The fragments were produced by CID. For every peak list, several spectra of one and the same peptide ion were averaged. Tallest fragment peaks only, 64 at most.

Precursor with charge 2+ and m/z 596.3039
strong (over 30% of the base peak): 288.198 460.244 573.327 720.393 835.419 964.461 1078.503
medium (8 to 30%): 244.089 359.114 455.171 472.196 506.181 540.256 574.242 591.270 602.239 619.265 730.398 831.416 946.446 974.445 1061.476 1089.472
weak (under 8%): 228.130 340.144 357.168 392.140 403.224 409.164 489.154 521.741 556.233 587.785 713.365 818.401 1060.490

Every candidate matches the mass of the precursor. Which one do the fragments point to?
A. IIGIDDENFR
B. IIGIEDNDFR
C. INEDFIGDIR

Choice C, INEDFIGDIR.

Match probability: 99%
What each peak is:
ion	m/z
y2	288.20
y3	403.22
y4	460.24
y5	573.33
y6	720.39
y7	835.42
y8	964.46
y9	1078.50
b2	228.13
b3	357.17
b4	472.20
b5	619.27
y7-17	818.40
y8-18	946.45
y9-18	1060.49
y9-17	1061.48
b3-17	340.14
b4-17	455.17
b5-17	602.24
a5	591.27
precursor-17^2	587.79
internal-NE	244.09
internal-NED	359.11
internal-EDF	392.14
internal-NEDF	506.18